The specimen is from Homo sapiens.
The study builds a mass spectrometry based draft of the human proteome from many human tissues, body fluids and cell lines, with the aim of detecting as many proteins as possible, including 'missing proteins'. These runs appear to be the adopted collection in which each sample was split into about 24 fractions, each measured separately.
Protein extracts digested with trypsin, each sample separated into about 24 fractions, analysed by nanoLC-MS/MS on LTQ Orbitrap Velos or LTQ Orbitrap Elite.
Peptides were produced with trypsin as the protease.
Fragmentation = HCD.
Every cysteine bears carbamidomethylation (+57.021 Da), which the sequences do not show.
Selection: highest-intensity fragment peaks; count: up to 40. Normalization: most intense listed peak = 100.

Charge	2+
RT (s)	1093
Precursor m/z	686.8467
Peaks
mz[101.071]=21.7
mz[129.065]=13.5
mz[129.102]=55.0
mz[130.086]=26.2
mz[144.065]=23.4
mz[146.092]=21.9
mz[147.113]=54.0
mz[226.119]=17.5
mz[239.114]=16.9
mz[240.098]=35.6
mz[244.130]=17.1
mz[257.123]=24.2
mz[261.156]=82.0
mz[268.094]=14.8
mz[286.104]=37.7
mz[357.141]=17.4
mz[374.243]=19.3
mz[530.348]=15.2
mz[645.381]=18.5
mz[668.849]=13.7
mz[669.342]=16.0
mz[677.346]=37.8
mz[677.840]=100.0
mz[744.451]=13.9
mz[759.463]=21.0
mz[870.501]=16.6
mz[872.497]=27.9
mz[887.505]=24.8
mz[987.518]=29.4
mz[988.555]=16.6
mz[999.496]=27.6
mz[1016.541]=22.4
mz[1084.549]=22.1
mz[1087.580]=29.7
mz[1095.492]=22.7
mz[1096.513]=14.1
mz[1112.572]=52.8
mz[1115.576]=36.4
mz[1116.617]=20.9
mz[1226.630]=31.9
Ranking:
  QQQDQVDRNIK selected as M+1 | 85%
Mods: none
Formula: C55H94N20O21
Monoisotopic mass: 1370.6902 Da
Explained intensity: 45%
Bonds covered: 5 of 10
Protein match: Non-POU domain-containing octamer-binding protein (NONO, Q15233)
Measured neutral mass: 1371.679 Da (M+1 peak)
Fragment matches:
| m/z | ion |
|---|---|
| 147.113 | y1 |
| 374.243 | y3 |
| 872.497 | y7 |
| 987.518 | y8 |
| 1115.576 | y9 |
| 257.123 | b2 |
| 129.102 | y1-H2O |
| 130.086 | y1-NH3 |
| 239.114 | b2-H2O |
| 240.098 | b2-NH3 |
| 1095.492 | b9-NH3 |
| 101.071 | a1 |
| 677.346 | precursor-H2O(2+) |
| 677.840 | precursor-NH3(2+) |